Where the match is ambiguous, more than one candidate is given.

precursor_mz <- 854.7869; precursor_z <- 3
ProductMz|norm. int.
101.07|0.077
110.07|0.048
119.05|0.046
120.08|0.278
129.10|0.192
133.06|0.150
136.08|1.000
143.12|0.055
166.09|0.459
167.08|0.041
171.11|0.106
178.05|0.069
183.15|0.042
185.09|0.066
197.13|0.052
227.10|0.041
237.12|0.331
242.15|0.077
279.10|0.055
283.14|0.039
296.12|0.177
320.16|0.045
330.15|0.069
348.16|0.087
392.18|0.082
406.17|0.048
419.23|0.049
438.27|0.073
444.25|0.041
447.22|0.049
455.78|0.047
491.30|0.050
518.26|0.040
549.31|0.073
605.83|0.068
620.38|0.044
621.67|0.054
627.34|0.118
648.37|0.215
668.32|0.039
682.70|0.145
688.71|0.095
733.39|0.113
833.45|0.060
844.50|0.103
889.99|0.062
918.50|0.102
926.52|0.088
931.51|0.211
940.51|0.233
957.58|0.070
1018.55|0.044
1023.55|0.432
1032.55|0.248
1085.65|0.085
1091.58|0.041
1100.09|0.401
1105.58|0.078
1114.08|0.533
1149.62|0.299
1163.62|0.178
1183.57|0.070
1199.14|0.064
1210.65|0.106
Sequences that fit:
  KNGRVEIIANDQGNRITPSYVAF (prob. 90%)
Formula: C112H180N34O35
Calculated mass: 2561.3350 Da
Mass error: +1.5 ppm
Cleavages seen: 10 of 22
Termini: one end was not made by the enzyme
Stretches of unproven order: K1-I8, N10-D11, Q12-R15, P18-S19
Annotated peaks: y1 (166.09), y2 (237.12), b8 2+ (455.78), b9 2+ (491.30), b11 (1210.65), b11 2+ (605.83), b15 2+ (833.45), b16 2+ (889.99), b17 2+ (940.51), b19 2+ (1032.55), b20 2+ (1114.08), b21 2+ (1163.62), b22 2+ (1199.14), b3-NH3 (283.14), b17-H2O 2+ (931.51), b19-H2O 2+ (1023.55), b20-NH3 2+ (1105.58), int VA-CO (143.12), int PS-H2O (167.08), int VA (171.11), int PS (185.09), int PSY-H2O (330.15), int PSY (348.16), int PSYV (447.22), int PSYVA (518.26), imm(Q) (101.07), imm(F) (120.08), imm(Y) (136.08)

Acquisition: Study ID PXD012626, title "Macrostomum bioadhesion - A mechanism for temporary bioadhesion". The material is from Macrostomum lignano. The study identifies the proteins behind temporary adhesion in the flatworm Macrostomum lignano. Adhesive footprints from intact and tail-amputated worms, deglycosylated tail tissue, and lectin PNA pull-downs with blocked-lectin controls were analysed by LC-MS/MS after digestion with different proteases. Sample details: strain: DV1; material: tail tissue; extract: deglycosylated. Digestion was done with Lys-N. Spectra from Q Exactive, fragmentation method HCD.